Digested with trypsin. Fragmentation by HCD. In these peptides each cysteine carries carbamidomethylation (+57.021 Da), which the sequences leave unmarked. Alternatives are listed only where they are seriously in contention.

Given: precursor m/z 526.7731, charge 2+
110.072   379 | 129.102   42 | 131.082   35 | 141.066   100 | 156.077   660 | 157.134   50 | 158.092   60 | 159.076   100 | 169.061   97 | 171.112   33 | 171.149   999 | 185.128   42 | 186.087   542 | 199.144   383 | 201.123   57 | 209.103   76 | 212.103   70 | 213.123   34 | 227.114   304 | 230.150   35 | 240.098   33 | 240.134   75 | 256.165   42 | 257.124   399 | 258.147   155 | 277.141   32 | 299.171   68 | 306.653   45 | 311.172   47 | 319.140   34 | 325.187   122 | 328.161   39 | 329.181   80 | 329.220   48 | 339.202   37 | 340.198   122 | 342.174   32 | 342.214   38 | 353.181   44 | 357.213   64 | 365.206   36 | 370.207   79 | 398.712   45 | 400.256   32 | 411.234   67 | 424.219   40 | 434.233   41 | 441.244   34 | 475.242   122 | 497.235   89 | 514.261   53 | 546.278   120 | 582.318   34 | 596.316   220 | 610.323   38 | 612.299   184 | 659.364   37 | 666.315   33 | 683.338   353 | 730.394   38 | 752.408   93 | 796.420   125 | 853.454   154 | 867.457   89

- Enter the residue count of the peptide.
  9 residues in total.

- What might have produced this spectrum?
  ANALAHRYH
How sure: 99%

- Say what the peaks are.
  {"imm(H)": 110.072, "y1+": 156.077, "int. AL-CO": 157.134, "a2+": 158.092, "b2-NH3+": 169.061, "int. AL": 185.128, "b2+": 186.087, "int. AH": 209.103, "b3-NH3+": 240.098, "int. ALA": 256.165, "b3+": 257.124, "int. NAL": 299.171, "y4++": 306.653, "y2+": 319.140, "y5++": 342.174, "a4+": 342.214, "b4-NH3+": 353.181, "int. AHR": 365.206, "b4+": 370.207, "y6++": 398.712, "b5-NH3+": 424.219, "y7++": 434.233, "b5+": 441.244, "y3+": 475.242, "y4+": 612.299, "y5-NH3+": 666.315, "y5+": 683.338, "y6+": 796.420, "y7+": 867.457}

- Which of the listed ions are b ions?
  b2, b3, b4 and b5.

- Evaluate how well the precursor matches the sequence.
  Theoretical m/z = 526.7729, thus error = +0.5 ppm.

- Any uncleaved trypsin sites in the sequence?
  1, located after R7.